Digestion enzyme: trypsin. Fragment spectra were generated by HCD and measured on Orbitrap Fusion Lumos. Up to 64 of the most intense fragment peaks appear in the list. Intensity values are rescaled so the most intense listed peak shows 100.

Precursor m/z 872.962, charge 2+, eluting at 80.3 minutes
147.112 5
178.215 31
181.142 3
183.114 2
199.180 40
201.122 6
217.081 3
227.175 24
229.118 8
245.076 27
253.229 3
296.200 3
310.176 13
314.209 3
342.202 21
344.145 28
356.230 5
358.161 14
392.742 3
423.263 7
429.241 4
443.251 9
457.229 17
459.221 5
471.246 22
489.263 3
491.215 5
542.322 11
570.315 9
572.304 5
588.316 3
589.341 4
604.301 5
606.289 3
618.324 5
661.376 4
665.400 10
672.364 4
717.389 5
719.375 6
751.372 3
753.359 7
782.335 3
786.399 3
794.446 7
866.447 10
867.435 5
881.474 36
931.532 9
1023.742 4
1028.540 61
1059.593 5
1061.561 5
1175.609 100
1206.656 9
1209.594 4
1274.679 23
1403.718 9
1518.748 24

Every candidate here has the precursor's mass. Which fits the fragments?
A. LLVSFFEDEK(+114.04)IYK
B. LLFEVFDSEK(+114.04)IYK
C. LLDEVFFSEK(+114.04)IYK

It is C, LLDEVFFSEK(+114.04)IYK. Matched ions (b and y): 7 for A, 8 for B and 17 for C.

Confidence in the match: very strong, 99%
Peaks accounted for: y1 (147.112); a2 (199.180); internal LD-CO (201.122); internal SE (217.081); b2 (227.175); internal LD (229.118); internal DE (245.076); y2 (310.176); a3 (314.209); b3 (342.202); internal DEV (344.145); internal K(+114.04)I (356.230); internal LDE (358.161); y3 (423.263); a4 (443.251); internal LDEV (457.229); internal SEK(+114.04) (459.221); b4 (471.246); internal DEVF (491.215); a5 (542.322); b5 (570.315); internal SEK(+114.04)I (572.304); y8++ (588.316); internal FSEK(+114.04) (606.289); y4 (665.400); b6 (717.389); y11-NH3++ (751.372); y5 (794.446); y6 (881.474); y7 (1028.540); y8 (1175.609); y9 (1274.679); y10 (1403.718); y11 (1518.748)